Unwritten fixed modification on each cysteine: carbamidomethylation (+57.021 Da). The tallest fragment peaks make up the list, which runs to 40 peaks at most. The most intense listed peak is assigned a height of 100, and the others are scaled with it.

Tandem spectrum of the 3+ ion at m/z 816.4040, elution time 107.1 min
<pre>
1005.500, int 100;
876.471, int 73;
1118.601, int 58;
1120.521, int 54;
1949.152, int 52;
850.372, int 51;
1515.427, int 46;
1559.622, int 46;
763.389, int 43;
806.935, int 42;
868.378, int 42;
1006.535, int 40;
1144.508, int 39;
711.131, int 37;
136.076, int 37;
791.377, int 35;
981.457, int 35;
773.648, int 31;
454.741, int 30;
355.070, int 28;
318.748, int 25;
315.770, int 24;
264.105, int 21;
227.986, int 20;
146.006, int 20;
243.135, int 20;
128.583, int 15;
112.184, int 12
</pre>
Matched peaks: 763.389 -> y7, 876.471 -> y8 +L, 1005.500 -> y9 +E, 1118.601 -> y10 +L, 868.378 -> b9, 981.457 -> b10 +L, 1144.508 -> b11 +Y, 850.372 -> b9-H2O, 243.135 -> internal-LE, 136.076 -> Imm-Y
ID: GHIGDSAETLYNALELEDTLGTK
Confidence: 90%
Chemical formula: C105H167N27O40
Share of listed intensity explained: 46%
Precursor neutral mass: 2446.190 Da
Stretches of unproven order: G1-T9, N12-A13, E17-K23

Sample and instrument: Sample organism: Staphylococcus aureus. For digestion, trypsin was used. Instrument used: Orbitrap Fusion Lumos.